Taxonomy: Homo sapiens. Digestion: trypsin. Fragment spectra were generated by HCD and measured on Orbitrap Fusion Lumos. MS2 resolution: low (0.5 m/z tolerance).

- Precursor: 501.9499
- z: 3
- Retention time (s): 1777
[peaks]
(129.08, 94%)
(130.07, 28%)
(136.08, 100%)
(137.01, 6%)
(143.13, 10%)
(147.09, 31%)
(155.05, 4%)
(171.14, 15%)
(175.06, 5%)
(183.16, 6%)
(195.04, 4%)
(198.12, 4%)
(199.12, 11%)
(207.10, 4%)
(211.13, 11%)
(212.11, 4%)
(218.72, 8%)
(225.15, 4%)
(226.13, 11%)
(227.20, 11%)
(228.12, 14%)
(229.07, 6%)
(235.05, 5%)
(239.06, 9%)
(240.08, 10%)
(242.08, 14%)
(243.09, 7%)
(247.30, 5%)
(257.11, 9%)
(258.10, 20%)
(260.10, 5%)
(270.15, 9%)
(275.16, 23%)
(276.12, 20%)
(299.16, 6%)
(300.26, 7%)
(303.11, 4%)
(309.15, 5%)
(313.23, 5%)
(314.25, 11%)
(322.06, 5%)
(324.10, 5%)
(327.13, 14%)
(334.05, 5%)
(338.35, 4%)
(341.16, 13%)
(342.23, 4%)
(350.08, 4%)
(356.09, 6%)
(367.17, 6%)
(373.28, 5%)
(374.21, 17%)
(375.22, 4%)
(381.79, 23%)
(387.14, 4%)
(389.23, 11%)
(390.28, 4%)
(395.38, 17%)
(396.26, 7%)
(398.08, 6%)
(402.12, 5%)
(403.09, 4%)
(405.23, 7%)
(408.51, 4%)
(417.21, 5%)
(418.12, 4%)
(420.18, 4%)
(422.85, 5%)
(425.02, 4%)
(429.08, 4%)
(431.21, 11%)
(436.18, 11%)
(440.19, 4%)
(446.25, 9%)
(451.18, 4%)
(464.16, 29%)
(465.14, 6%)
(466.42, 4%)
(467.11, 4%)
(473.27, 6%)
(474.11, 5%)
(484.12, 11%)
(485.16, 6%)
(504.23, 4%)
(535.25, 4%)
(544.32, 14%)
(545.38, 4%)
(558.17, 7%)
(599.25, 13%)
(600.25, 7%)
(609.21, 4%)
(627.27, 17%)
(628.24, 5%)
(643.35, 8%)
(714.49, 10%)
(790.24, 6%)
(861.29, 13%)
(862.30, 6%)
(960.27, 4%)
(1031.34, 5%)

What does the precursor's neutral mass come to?
1502.828 Da. Working: subtract the proton mass 1.00728 from the m/z, then multiply by 3.

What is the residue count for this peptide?
It has 13 residues.

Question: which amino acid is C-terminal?
Lysine, K.

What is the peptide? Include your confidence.
PQTHYYAVAVVKK 99%

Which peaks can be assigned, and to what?
147.09 -> y1 | 275.16 -> y2 | 374.21 -> y3 | 473.27 -> y4 | 544.32 -> y5 | 643.35 -> y6 | 714.49 -> y7 | 239.06 -> y7 3+ | 226.13 -> b2 | 327.13 -> b3 | 464.16 -> b4 | 627.27 -> b5 | 314.25 -> b5 2+ | 790.24 -> b6 | 861.29 -> b7 | 431.21 -> b7 2+ | 129.08 -> y1-H2O | 257.11 -> y2-H2O | 258.10 -> y2-NH3 | 309.15 -> b3-H2O | 446.25 -> b4-H2O | 609.21 -> b5-H2O | 198.12 -> a2 | 299.16 -> a3 | 436.18 -> a4 | 599.25 -> a5 | 136.08 -> imm(Y) | 375.22 -> y3 M+1 | 465.14 -> b4 M+1 | 545.38 -> y5 M+1 | 628.24 -> b5 M+1 | 862.30 -> b7 M+1

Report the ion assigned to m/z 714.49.
m/z 714.49 represents y7, namely the last 7 residues (AVAVVKK), charge 1+.

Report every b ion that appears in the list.
b2, b3, b4, b5, b6 and b7.